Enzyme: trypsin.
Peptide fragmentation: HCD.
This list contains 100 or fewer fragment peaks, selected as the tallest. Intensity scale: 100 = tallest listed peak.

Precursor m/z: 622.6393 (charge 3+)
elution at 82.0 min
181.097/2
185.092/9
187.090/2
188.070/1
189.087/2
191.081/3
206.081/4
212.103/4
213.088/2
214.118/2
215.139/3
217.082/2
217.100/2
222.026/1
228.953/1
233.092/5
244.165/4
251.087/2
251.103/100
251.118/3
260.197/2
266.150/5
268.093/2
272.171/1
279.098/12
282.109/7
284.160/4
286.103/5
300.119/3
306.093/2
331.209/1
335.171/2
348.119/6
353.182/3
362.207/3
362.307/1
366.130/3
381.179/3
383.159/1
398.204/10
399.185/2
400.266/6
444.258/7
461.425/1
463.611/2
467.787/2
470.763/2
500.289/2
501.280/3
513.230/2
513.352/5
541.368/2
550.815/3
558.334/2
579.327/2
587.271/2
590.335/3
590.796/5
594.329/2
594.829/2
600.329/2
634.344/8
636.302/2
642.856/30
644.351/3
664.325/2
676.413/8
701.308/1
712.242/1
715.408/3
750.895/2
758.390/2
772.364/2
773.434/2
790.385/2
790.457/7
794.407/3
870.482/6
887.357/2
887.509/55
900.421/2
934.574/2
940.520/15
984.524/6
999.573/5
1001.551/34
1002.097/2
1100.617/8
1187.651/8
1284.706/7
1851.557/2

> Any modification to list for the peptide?
No modifications to list.

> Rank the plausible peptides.
DYSTDPSVNPNYIRPK
Assignment confidence: 0.99
Close rivals: none found

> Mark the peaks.
internal PS = 185.092, internal ST = 189.087, internal NP = 212.103, internal DP = 213.088, internal VN = 214.118, internal TD = 217.082, y2 = 244.165, a2 = 251.103, internal PSV-H2O = 266.150, b2 = 279.098, internal DPS-H2O = 282.109, internal PSV = 284.160, internal DPS = 300.119, b3-H2O = 348.119, b3 = 366.130, internal PSVN = 398.204, internal DPSV = 399.185, y3 = 400.266, y7²⁺ = 444.258, y8²⁺ = 501.280, y4 = 513.352, y9²⁺ = 550.815, y10²⁺ = 594.329, y10²⁺ isotope = 594.829, y11-NH3²⁺ = 634.344, y11²⁺ = 642.856, internal PNYIR = 644.351, y5 = 676.413, y13²⁺ = 750.895, y6-NH3 = 773.434, y6 = 790.457, y14²⁺ = 794.407, y7-NH3 = 870.482, y7 = 887.509, y8-NH3 = 984.524, y8 = 1001.551, y9 = 1100.617, y10 = 1187.651, y11 = 1284.706

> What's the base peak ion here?
Peak at m/z 251.103, assigned a2: the first 2 residues (DY), charge 1+, minus CO.

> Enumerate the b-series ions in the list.
b2 and b3.

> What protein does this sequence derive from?
Adenylylsulfate reductase, alpha subunit (apsA, Q8KE27), residues 517 to 532.

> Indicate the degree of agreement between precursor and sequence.
That is an error of +0.3 ppm, since the calculated m/z is 622.6391.